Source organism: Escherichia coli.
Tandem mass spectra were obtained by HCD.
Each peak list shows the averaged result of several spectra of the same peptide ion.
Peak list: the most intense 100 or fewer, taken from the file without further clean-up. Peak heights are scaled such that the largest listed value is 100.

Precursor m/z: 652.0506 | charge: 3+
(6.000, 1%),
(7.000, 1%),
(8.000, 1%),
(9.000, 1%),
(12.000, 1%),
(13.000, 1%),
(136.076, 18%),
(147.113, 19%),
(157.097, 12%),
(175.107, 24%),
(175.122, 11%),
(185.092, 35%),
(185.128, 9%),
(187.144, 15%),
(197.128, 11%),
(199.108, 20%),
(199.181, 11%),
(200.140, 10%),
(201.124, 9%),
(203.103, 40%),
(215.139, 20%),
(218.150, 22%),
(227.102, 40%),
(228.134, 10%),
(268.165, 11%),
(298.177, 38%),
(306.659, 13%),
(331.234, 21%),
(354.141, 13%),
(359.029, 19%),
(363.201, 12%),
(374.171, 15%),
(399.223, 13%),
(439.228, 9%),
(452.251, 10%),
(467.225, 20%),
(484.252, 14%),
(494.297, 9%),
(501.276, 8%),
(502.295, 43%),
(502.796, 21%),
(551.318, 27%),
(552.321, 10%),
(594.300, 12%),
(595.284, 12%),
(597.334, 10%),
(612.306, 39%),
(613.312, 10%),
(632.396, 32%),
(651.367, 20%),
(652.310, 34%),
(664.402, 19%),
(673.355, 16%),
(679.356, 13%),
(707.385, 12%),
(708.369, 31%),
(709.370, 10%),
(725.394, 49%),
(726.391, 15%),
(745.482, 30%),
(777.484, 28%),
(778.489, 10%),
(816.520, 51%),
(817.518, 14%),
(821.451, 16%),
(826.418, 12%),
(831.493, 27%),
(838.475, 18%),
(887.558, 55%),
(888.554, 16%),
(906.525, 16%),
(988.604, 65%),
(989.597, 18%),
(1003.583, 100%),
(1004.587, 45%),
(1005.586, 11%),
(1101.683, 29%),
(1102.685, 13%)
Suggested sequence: QQNLQILIPELIGYLAK
Match confidence: almost certain
Elemental formula: C91H152N22O25
Monoisotopic mass: 1953.1299 Da
Source protein: DNA mismatch repair protein MutL (mutL, P23367)
Protein positions: 532-548
Species: Escherichia coli
Ion assignments: y1 = 147.11, y2 = 218.15, y3 = 331.23, y4 = 494.30, y5 = 551.32, y6 = 664.40, y7 = 777.48, y8 = 906.53, y9 = 1003.58, y9^2+ = 502.30, b4 = 484.25, b5 = 612.31, b6 = 725.39, b7 = 838.48, y2-18 = 200.14, y2-17 = 201.12, b3-17 = 354.14, b4-17 = 467.23, b5-18 = 594.30, b5-17 = 595.28, b6-18 = 707.39, b6-17 = 708.37, b7-17 = 821.45, int(LA) = 185.13, int(PE-28) = 199.11, int(PE) = 227.10, int(NL) = 228.13, int(PELIGY) = 673.36, imm(Y) = 136.08, y9^2+ iso1 = 502.80, y5 iso1 = 552.32, b5 iso1 = 613.31, b6-17 iso1 = 709.37, b6 iso1 = 726.39, y7 iso1 = 778.49, y9 iso1 = 1004.59, y9 iso2 = 1005.59